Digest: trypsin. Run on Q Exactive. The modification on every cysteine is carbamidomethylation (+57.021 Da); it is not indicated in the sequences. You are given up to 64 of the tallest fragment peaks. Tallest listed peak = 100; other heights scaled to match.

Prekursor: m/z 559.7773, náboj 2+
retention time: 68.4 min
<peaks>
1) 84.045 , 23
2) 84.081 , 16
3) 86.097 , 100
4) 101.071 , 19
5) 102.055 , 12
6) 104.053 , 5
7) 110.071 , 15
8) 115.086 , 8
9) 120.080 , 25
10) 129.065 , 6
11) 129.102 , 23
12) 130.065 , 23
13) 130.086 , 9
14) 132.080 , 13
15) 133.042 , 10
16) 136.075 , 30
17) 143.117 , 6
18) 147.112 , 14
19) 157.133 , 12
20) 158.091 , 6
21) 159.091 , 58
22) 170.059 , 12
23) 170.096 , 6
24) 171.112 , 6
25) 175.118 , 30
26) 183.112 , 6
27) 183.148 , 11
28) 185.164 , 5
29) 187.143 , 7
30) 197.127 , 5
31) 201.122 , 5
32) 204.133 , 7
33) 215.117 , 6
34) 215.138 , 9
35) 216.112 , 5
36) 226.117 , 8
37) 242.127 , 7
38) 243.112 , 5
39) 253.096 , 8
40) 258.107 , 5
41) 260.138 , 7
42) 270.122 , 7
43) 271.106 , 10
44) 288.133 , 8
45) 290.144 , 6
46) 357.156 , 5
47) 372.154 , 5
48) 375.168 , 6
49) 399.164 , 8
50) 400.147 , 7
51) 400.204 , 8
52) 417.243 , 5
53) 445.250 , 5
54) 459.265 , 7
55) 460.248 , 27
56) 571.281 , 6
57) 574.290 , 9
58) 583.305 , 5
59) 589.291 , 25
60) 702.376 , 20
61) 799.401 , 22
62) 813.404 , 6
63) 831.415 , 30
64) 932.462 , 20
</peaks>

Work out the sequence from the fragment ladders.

Taking the precursor at m/z 559.7773 with its charge of 2+, we get a neutral mass of 1117.540 Da.

y ladder (C-terminus first), start = water + proton (19.018):
y1 175.118: +156.100 = R
y2 290.144: +115.026 = D
y4 460.248: +170.104 = tentatively A + V, or G + L/I, order unknown
y5 589.291: +129.043 = E
y6 702.376: +113.085 = L/I
y7 831.415: +129.039 = E
y8 932.462: +101.047 = T
Gap from the last y ion to MH+: 186.09 = W

Result: WTELE[170.104 Da]DR, incomplete where a mass is shown. Read L as L or I.

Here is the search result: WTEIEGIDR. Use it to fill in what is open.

GI accounts for the 170.104 gap (calc. 170.106).
Its calculated mass is 1117.540 Da, and the precursor gives 1117.540.

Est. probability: 99%
Identified fragments: imm E-H2O (84.045) | imm L/I (86.097) | imm E (102.055) | int. GI-CO (143.117) | y1-NH3 (158.091) | imm W (159.091) | int. GI (171.112) | y1 (175.118) | a2 (260.138) | b2-H2O (270.122) | b2 (288.133) | y2 (290.144) | b3-H2O (399.164) | y4 (460.248) | y5-H2O (571.281) | y5 (589.291) | y6 (702.376) | y7-H2O (813.404) | y7 (831.415) | y8 (932.462)
Probably mixed in: ITCLCQVPQDVANR (3+), giving b2 (215.138) | b3 (375.168) | y4 (459.265) | y5 (574.290) | y7 (799.401)